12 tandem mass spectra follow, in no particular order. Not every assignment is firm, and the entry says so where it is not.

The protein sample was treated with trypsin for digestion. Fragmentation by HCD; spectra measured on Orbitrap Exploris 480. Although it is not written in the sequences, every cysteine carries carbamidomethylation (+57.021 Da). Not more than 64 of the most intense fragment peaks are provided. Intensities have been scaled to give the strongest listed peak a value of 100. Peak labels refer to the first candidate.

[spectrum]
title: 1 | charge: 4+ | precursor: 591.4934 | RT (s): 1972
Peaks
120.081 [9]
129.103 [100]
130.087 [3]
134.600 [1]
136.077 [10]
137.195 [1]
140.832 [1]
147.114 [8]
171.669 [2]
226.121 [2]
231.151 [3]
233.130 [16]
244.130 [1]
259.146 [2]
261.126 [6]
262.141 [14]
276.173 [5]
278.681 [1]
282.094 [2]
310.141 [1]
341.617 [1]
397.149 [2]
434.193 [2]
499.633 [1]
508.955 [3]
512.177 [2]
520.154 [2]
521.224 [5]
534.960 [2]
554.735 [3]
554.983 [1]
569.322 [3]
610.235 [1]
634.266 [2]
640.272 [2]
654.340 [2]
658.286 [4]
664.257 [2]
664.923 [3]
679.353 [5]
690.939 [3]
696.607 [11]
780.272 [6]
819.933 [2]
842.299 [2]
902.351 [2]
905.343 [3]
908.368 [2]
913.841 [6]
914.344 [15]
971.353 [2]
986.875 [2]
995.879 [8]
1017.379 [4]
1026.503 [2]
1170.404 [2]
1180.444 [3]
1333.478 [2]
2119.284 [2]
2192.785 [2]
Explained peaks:
y1: 147.11
y2: 262.14
y4: 434.19
y5: 521.22
y6: 658.29
y8: 902.35
y9: 1017.38
y10: 1180.44
y15^2+: 914.34
y16^2+: 995.88
y16^3+: 664.26
y17^3+: 696.61
y18^4+: 554.74
b2: 276.17
y1-H2O: 129.10
y1-NH3: 130.09
y2-H2O: 244.13
y6-H2O: 640.27
y15-H2O^2+: 905.34
y16-H2O^2+: 986.88
b2-NH3: 259.15
internal DHSG: 397.15
internal CN[Ammonia-loss]FD: 520.15
internal PYCN[Ammonia-loss]FD: 780.27
imm. F: 120.08
imm. Y: 136.08
y18^4+ isotope: 554.98
Call: FKPYCN[Ammonia-loss]FDKYDEDHSGDDK
Chance of being right: 70%

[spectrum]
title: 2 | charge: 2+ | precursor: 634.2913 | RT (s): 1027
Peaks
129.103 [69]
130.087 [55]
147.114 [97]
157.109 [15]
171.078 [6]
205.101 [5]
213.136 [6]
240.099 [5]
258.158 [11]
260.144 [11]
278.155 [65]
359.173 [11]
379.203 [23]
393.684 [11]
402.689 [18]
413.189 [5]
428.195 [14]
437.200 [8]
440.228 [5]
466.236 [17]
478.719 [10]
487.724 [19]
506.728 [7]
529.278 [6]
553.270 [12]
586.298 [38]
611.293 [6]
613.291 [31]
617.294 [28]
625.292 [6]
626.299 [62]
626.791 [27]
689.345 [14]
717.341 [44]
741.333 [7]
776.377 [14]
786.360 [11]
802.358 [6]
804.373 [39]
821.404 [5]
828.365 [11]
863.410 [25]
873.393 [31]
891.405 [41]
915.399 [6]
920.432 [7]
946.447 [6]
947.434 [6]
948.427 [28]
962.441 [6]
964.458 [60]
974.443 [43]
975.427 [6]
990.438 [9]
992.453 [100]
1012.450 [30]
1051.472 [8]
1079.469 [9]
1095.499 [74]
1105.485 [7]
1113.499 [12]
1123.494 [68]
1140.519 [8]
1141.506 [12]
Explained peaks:
y1: 147.11
b2: 258.16
b5: 529.28
b6: 586.30
b7: 717.34
b7^2+: 359.17
b8: 786.36
b8^2+: 393.68
b9: 873.39
b9^2+: 437.20
b10: 974.44
b10^2+: 487.72
y1-H2O: 129.10
y1-NH3: 130.09
b9-H2O^2+: 428.20
b10-H2O^2+: 478.72
a7: 689.35
a10: 946.45
parent-H2O^2+: 625.29
Call: RTPSSGMS[Dehydrated]STM[Oxidation]K
Chance of being right: 85%
Molecular formula: C49H86N16O19S2; Intensity explained: 35%

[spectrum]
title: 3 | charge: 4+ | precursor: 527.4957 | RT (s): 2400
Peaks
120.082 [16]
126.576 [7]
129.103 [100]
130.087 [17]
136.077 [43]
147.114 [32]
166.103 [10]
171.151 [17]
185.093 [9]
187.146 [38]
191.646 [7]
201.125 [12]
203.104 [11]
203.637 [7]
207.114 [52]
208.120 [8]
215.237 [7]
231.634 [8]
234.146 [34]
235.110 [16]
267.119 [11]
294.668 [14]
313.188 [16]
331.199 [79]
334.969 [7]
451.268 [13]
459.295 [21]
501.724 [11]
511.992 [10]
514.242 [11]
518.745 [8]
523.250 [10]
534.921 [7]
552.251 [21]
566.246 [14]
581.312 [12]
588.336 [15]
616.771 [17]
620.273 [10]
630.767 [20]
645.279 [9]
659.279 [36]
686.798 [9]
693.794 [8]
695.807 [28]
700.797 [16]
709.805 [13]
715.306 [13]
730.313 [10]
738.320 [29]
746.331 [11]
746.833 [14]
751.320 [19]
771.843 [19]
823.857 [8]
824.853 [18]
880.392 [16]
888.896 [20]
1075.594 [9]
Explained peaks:
y1: 147.11
y2: 234.15
y3: 331.20
y3^2+: 166.10
y4: 459.30
y5: 588.34
y14^2+: 823.86
y15^2+: 880.39
b2: 235.11
b15^2+: 888.90
y1-H2O: 129.10
y1-NH3: 130.09
y3-H2O: 313.19
y12-H2O^2+: 693.79
y13-NH3^2+: 751.32
a2: 207.11
internal PS: 185.09
internal TT: 203.10
imm. F: 120.08
imm. Y: 136.08
Call: AYLLQNFNEEGTTEKPSK with a calcium ion in place of two protons (+37.947 Da) (unlocalised)
Chance of being right: 40%

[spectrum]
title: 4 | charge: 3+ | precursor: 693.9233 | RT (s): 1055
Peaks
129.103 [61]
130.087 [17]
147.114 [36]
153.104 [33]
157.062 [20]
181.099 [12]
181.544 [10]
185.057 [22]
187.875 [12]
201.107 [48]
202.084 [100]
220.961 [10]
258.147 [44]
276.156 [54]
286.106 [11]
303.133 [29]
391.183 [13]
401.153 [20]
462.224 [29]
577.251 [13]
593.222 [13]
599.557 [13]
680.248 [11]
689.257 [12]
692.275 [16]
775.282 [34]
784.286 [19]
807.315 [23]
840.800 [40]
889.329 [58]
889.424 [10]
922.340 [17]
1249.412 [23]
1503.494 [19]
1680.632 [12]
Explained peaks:
y1: 147.11
y2: 276.16
y3: 391.18
y4: 462.22
y5: 577.25
y6: 692.28
y7: 807.32
y8: 922.34
y11: 1249.41
y12^2+: 689.26
y14^2+: 775.28
y15^2+: 840.80
y16^2+: 889.33
y16^3+: 593.22
b2: 202.08
b3: 303.13
y1-H2O: 129.10
y1-NH3: 130.09
y2-H2O: 258.15
y12-H2O^2+: 680.25
b2-NH3: 185.06
b3-NH3: 286.11
internal PMGD: 401.15
Call: SNTPMGDKD[Dehydrated]DDDDDDADEK
Chance of being right: 30%
Runners-up: SNTPMGDKDD[Dehydrated]DDDDDADEK (30%); SNTPMGDKDDD[Dehydrated]DDDDADEK (30%)
The peaks do not settle the modification site.

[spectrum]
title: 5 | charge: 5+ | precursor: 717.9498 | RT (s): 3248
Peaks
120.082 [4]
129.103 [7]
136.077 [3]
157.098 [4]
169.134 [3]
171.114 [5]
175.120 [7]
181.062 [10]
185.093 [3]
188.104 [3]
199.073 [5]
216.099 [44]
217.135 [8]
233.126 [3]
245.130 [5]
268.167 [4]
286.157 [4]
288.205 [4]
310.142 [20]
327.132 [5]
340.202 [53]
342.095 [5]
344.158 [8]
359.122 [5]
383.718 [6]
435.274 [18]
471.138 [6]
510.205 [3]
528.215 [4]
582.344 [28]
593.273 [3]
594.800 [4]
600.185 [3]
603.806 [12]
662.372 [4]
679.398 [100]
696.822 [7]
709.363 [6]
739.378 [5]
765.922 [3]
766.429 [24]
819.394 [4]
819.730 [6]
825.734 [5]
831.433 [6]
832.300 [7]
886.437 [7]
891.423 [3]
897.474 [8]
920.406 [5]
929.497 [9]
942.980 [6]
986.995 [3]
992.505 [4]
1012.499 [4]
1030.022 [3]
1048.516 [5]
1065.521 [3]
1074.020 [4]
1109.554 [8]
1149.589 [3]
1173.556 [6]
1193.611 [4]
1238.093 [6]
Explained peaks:
y1: 175.12
y2: 288.21
y3: 435.27
y4: 582.34
y5: 679.40
y5^2+: 340.20
y6: 766.43
y6^2+: 383.72
y7: 897.47
y8: 1012.50
y9: 1109.55
y10^2+: 603.81
b2: 216.10
b3: 344.16
b7: 832.30
y5-NH3: 662.37
y10-H2O^2+: 594.80
b2-NH3: 199.07
b3-NH3: 327.13
a2: 188.10
internal SP-CO: 157.10
internal VA: 171.11
internal SP: 185.09
internal PF-CO: 217.14
internal PF: 245.13
internal PVA: 268.17
internal PPD: 310.14
internal QN[Deamidated]D: 359.12
internal PPDMS: 528.22
imm. F: 120.08
Call: SQQN[Deamidated]DEEPVATSQLLKPHTTSSPPDMSPFFLR
Chance of being right: 75%

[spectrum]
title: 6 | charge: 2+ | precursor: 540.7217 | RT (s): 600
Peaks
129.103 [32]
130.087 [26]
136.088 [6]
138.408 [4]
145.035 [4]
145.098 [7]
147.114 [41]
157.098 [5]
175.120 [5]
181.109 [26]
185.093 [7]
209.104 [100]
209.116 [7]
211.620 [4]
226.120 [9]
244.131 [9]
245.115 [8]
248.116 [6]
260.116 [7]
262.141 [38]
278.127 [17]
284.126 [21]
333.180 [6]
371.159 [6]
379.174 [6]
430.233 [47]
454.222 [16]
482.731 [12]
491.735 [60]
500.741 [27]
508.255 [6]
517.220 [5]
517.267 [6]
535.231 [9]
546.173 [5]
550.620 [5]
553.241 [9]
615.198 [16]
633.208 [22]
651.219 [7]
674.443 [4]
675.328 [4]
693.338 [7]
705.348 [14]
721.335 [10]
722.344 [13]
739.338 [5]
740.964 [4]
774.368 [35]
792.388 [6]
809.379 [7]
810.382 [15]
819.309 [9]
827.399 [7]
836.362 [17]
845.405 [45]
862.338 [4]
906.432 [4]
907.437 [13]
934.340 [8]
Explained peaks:
y1: 147.11
y2: 262.14
y3: 333.18
y4: 430.23
y5: 517.27
y7: 705.35
b2: 209.10
b6: 651.22
b8: 819.31
b9: 934.34
y1-H2O: 129.10
y1-NH3: 130.09
y2-H2O: 244.13
y2-NH3: 245.12
y8-H3PO4: 774.37
y9-H3PO4: 845.41
b3-H3PO4: 278.13
b4-H3PO4: 379.17
b5-H2O: 546.17
b6-H3PO4: 553.24
b6-H2O: 633.21
b8-H3PO4: 721.34
b9-H3PO4: 836.36
a2: 181.11
parent-H3PO4^2+: 491.74
internal SP-CO: 157.10
internal SP: 185.09
internal PAD: 284.13
internal SPAD: 371.16
Call: HAS[Phospho]TSSPADK
Chance of being right: 95%
Molecular formula: C40H66N13O20P; Intensity explained: 72%; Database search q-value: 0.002

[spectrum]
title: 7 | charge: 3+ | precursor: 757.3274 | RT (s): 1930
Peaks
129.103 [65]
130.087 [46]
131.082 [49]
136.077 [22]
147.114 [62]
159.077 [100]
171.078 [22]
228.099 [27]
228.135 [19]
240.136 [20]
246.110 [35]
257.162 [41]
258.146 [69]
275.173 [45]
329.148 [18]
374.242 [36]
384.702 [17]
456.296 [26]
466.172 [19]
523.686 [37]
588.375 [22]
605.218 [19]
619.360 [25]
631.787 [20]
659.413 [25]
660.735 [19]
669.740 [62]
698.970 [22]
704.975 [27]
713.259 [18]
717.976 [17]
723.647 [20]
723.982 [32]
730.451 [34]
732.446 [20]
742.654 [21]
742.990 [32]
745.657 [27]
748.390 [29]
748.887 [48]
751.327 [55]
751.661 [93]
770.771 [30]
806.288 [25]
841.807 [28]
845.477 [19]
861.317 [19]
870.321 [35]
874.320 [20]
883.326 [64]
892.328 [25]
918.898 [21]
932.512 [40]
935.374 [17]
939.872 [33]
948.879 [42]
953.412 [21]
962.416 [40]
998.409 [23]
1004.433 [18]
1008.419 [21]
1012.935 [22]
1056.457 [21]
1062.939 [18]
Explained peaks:
y1: 147.11
y2: 275.17
y3: 374.24
y5: 588.38
y6: 659.41
y7: 730.45
y8: 845.48
y9: 932.51
y16^2+: 918.90
y17^2+: 962.42
y18^2+: 1012.94
y19^2+: 1056.46
y20^3+: 723.65
b2: 159.08
b3: 246.11
b10^2+: 523.69
b11^2+: 605.22
b12^2+: 669.74
b13^2+: 713.26
b14^2+: 770.77
b15^2+: 806.29
b16^2+: 841.81
b17^2+: 892.33
b18^2+: 948.88
b19^2+: 998.41
y1-H2O: 129.10
y1-NH3: 130.09
y2-H2O: 257.16
y2-NH3: 258.15
y17-H2O^2+: 953.41
y18-NH3^2+: 1004.43
b3-H2O: 228.10
b4-H2O: 329.15
b12-H2O^2+: 660.74
b17-H2O^2+: 883.33
b18-H2O^2+: 939.87
a2: 131.08
parent-H2O^3+: 751.33
parent-NH3^3+: 751.66
internal VQ: 228.14
imm. Y: 136.08
y20^3+ isotope: 723.98
Call: TGSTSSKEDDYESDAATIVQK, carrying a potassium ion in place of a proton (+37.956 Da) at an undetermined site
Chance of being right: 90%

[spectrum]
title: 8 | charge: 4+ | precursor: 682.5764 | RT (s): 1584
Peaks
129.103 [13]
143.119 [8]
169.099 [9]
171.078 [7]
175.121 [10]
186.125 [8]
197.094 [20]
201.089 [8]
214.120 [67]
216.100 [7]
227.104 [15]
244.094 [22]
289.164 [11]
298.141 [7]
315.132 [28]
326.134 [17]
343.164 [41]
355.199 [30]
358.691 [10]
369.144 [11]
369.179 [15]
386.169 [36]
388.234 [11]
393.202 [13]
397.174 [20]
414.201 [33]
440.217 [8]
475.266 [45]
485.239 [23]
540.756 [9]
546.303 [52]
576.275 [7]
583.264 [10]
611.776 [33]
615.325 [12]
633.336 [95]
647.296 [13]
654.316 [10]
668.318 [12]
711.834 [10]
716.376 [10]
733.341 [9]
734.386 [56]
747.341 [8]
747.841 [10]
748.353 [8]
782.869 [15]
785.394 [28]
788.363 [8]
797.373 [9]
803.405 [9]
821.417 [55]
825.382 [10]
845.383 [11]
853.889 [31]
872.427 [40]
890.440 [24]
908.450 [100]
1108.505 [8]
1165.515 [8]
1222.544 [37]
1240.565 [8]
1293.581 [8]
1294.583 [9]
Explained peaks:
y1: 175.12
y2: 289.16
y3: 388.23
y4: 475.27
y5: 546.30
y6: 633.34
y7: 734.39
y8: 821.42
y9: 908.45
b2: 214.12
b3: 343.16
b4: 414.20
b5: 485.24
b17^2+: 825.38
b18^2+: 853.89
y6-H2O: 615.33
y7-H2O: 716.38
y7-H2O^2+: 358.69
y8-H2O: 803.41
y9-H2O: 890.44
b2-NH3: 197.09
b3-NH3: 326.13
b4-NH3: 397.17
b18-NH3^2+: 845.38
a2: 186.13
internal AP: 169.10
internal EA: 201.09
internal NE-CO: 216.10
internal PE: 227.10
internal NE: 244.09
internal APE: 298.14
internal NEA: 315.13
internal PEK: 355.20
internal EAAP: 369.18
internal NEAA: 386.17
Call: VNEAAPEKPQDDSGT[Dehydrated]AGGISSTSASVNR
Chance of being right: 35%
Runners-up: VNEAAPEKPQDDS[Dehydrated]GTAGGISSTSASVNR (15%); VNEAAPEKPQD[Dehydrated]DSGTAGGISSTSASVNR (10%); VNEAAPEKPQDD[Dehydrated]SGTAGGISSTSASVNR (10%)
The peaks do not settle the modification site.

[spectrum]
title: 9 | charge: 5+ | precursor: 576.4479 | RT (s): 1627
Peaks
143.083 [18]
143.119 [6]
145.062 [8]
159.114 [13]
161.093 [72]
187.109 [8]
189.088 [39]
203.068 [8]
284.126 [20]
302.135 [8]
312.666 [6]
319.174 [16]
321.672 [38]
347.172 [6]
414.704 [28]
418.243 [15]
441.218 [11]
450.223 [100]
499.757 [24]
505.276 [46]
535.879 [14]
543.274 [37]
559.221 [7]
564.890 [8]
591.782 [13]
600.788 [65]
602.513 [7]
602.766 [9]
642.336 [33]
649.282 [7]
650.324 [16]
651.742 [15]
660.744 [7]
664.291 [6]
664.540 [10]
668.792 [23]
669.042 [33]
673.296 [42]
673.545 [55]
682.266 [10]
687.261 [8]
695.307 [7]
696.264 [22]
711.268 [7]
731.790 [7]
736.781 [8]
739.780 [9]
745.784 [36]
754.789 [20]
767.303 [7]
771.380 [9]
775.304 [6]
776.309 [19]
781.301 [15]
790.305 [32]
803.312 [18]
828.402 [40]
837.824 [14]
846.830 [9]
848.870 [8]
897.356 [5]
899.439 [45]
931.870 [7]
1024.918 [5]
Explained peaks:
y3: 319.17
y4: 418.24
y5: 505.28
y6: 642.34
y6^2+: 321.67
y7: 771.38
y8: 828.40
y8^2+: 414.70
y9: 899.44
y9^2+: 450.22
y10^2+: 499.76
y11^2+: 543.27
y12^2+: 600.79
y13^2+: 650.32
b2: 189.09
b16^2+: 711.27
b17^2+: 754.79
b18^2+: 790.31
b20^2+: 897.36
y6-H2O^2+: 312.67
y9-H2O^2+: 441.22
y12-H2O^2+: 591.78
b17-H2O^2+: 745.78
b18-H2O^2+: 781.30
b21-H2O^2+: 931.87
a2: 161.09
internal GS: 145.06
internal SV-CO: 159.11
internal SV: 187.11
internal DS: 203.07
internal PAD: 284.13
internal VDS: 302.14
Call: TSPADHGGSVGSESGGSAVDSVAGEHSVSGR plus a calcium ion in place of two protons (+37.947 Da), site not determined
Chance of being right: 40%

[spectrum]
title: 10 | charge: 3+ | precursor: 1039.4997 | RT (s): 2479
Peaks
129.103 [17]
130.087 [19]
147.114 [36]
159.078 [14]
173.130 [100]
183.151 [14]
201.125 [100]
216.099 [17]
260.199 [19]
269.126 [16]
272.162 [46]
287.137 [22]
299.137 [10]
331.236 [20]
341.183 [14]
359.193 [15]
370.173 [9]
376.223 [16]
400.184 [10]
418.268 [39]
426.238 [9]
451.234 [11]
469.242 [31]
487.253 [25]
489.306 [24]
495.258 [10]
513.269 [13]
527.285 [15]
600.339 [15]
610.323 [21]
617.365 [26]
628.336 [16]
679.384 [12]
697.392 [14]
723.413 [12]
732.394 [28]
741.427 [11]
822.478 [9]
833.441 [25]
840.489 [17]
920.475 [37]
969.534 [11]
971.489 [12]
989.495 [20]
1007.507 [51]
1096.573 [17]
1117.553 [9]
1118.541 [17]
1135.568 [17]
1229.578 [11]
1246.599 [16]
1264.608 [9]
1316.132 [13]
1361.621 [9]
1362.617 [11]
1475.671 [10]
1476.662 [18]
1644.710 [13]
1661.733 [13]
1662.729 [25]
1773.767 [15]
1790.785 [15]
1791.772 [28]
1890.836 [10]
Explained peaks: none made
Call: no peptide assigned

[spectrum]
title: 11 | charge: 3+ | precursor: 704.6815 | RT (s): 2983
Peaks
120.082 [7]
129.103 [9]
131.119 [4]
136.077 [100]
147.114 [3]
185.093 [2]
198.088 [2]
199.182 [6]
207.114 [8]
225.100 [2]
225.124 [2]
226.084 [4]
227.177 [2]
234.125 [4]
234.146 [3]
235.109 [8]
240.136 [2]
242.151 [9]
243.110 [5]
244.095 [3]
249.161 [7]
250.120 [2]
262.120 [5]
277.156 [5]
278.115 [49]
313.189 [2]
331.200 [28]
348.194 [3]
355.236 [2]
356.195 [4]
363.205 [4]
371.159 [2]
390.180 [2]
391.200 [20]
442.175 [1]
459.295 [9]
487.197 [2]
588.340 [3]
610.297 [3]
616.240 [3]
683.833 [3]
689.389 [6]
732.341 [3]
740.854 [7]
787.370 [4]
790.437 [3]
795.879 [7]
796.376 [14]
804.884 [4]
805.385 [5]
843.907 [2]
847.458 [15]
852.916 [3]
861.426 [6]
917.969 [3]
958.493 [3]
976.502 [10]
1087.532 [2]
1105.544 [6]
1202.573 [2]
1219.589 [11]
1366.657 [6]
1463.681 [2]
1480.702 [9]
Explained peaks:
y1: 147.11
y2: 234.15
y3: 331.20
y4: 459.30
y5: 588.34
y6: 689.39
y7: 790.44
y8: 847.46
y9: 976.50
y10: 1105.54
y11: 1219.59
y11^2+: 610.30
y12: 1366.66
y12^2+: 683.83
y13: 1480.70
y13^2+: 740.85
y14^2+: 804.88
y15^2+: 861.43
y16^2+: 917.97
b2: 278.12
b3: 391.20
y1-H2O: 129.10
y3-H2O: 313.19
y9-H2O: 958.49
y10-H2O: 1087.53
y11-NH3: 1202.57
y13-NH3: 1463.68
y13-NH3^2+: 732.34
y14-H2O^2+: 795.88
y14-NH3^2+: 796.38
y15-NH3^2+: 852.92
a2: 250.12
a3: 363.21
internal PS: 185.09
internal LL-CO: 199.18
internal NE-H2O: 226.08
internal LL: 227.18
internal NF-CO: 234.13
internal LQ: 242.15
internal QN: 243.11
internal NE: 244.10
internal YL-CO: 249.16
internal NF: 262.12
internal YL: 277.16
internal LLQ: 355.24
internal LQN: 356.20
internal QNF: 390.18
imm. F: 120.08
imm. Y: 136.08
y14^2+ isotope: 805.39
Call: [Carbamyl]-AYLLQNFNEEGTTEKPSK
Chance of being right: 80%

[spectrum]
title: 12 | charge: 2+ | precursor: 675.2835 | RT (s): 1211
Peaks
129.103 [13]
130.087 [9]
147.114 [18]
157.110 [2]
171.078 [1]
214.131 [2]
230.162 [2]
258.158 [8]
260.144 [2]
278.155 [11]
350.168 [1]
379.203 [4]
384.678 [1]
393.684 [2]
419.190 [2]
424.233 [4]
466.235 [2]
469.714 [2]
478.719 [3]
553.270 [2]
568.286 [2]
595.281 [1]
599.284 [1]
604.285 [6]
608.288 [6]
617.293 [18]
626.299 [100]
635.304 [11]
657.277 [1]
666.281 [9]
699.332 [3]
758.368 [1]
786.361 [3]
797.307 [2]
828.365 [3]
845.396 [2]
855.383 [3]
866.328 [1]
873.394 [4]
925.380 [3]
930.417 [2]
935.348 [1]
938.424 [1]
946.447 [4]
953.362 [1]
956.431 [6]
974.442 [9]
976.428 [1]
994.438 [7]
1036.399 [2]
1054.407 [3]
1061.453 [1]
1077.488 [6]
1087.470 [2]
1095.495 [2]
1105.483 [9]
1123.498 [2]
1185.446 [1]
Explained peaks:
y1: 147.11
y2: 278.16
y3: 379.20
y4: 466.24
y5: 553.27
y8: 828.37
b2: 258.16
b7: 797.31
y1-H2O: 129.10
y1-NH3: 130.09
y2-H2O: 260.14
y10-H3PO4: 994.44
y11-H3PO4: 1095.50
b4-H3PO4: 424.23
b6-H3PO4: 568.29
b7-H3PO4: 699.33
b7-H3PO4^2+: 350.17
b8-H3PO4: 786.36
b8-H2O: 866.33
b8-H3PO4^2+: 393.68
b9-H3PO4: 873.39
b9-H2O: 953.36
b10-H3PO4: 974.44
b10-H2O: 1054.41
b11-H3PO4: 1105.48
b11-H2O: 1185.45
a2: 230.16
parent-H3PO4^2+: 626.30
parent-H2O^2+: 666.28
Call: RTPS[Phospho]SGMSSTMK
Chance of being right: 95%
Molecular formula: C49H89N16O22PS2; Intensity explained: 71%; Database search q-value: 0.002